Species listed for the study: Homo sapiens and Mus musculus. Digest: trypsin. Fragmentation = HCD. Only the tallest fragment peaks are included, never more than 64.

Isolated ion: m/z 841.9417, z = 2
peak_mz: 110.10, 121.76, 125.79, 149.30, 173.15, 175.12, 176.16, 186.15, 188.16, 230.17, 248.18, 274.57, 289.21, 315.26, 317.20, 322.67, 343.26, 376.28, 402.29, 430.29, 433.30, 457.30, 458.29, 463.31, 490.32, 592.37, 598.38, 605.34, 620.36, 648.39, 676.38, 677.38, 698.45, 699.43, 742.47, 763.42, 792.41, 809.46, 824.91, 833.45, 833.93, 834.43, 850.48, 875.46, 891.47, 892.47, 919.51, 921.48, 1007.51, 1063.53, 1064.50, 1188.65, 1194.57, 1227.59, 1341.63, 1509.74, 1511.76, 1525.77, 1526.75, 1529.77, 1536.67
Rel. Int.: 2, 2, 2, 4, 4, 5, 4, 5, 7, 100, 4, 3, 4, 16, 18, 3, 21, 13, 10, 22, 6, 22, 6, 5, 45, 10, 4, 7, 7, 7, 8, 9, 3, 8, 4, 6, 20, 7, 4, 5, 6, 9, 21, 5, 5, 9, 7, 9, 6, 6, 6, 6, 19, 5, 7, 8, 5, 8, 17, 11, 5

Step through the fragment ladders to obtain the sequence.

The precursor sits at m/z 841.9417 with charge 2+, so the neutral mass is 1681.869 Da.

From a start of water plus a proton (19.018), the y ions read from the C-terminal end:
y1 376.28: +357.26 = K(+229.16)
y2 433.30: +57.02 = G
y3 490.32: +57.02 = G
y4 605.34: +115.02 = D
y5 676.38: +71.04 = A
y6 763.42: +87.04 = S
y7 891.47: +128.05 = Q
y9 1063.53: +172.06 = a gap that may be D + G (this step gives no order)
Taking the last y ion from MH+ leaves 619.35 = a gap, not read here

b ions read from the N-terminal end; the starting point is a proton (1.007):
b1 343.26: +342.25 = L/I with the terminal +229.16
b2 457.30: +114.04 = N
b3 620.36: +163.06 = Y
b4 677.38: +57.02 = G
b5 792.41: +115.03 = D
b7 1007.51: +215.10 = a gap that may be N + T, or Q + S (this step gives no order)

(tmt)-LNYGDQSADGGK(tmt), calculated mass 1681.868 Da, is the peptide that was matched. The masses do not tell L from I, so that choice is not read from the ladders.

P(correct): 0.99
Ion assignments: {"230.17": "cleaved tag", "315.26": "a1", "343.26": "b1", "376.28": "y1", "433.30": "y2", "457.30": "b2", "490.32": "y3", "592.37": "a3", "605.34": "y4", "620.36": "b3", "676.38": "y5", "677.38": "b4", "763.42": "y6", "792.41": "b5", "891.47": "y7", "1007.51": "b7", "1063.53": "y9"}